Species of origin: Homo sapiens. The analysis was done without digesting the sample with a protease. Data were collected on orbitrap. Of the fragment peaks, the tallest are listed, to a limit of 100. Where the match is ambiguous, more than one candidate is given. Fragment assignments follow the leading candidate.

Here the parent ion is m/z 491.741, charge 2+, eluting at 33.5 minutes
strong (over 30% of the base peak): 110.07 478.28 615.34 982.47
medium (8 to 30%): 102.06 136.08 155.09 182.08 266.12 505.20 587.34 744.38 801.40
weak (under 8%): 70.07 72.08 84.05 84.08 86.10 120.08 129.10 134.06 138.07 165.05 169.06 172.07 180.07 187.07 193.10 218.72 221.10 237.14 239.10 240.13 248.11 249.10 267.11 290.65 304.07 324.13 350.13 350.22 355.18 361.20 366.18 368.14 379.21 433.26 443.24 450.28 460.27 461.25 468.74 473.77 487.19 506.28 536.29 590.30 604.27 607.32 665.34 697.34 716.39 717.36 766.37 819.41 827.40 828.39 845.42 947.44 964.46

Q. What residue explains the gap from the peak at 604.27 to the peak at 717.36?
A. The match is leucine or isoleucine (L/I): gap 113.09, residue mass 113.08.

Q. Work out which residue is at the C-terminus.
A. Tyrosine, i.e. Y.

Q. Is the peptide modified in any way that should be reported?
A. Negative.

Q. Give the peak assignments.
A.
m/z 182.08: y1 +Y
m/z 239.10: y2 +G
m/z 368.14: y3 +E
m/z 505.20: y4 +H
m/z 604.27: y5 +V
m/z 717.36: y6 +L
m/z 845.42: y7 +Q
m/z 266.12: b2 +HQ
m/z 379.21: b3 +L
m/z 478.28: b4 +V
m/z 615.34: b5 +H
m/z 744.38: b6 +E
m/z 801.40: b7 +G
m/z 350.13: y3-H2O
m/z 487.19: y4-H2O
m/z 827.40: y7-H2O
m/z 828.39: y7-NH3
m/z 248.11: b2-H2O
m/z 249.10: b2-NH3
m/z 361.20: b3-H2O
m/z 460.27: b4-H2O
m/z 461.25: b4-NH3
m/z 450.28: a4
m/z 587.34: a5
m/z 716.39: a6
m/z 982.47: precursor
m/z 169.06: int. EG-H2O
m/z 187.07: int. EG
m/z 237.14: int. VH
m/z 267.11: int. HE
m/z 324.13: int. HEG
m/z 350.22: int. LVH
m/z 366.18: int. VHE
m/z 72.08: imm. V
m/z 84.05: imm. E-H2O
m/z 86.10: imm. L/I
m/z 102.06: imm. E
m/z 110.07: imm. H
m/z 136.08: imm. Y

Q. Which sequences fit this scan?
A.
1. HQLVHEGY [99%]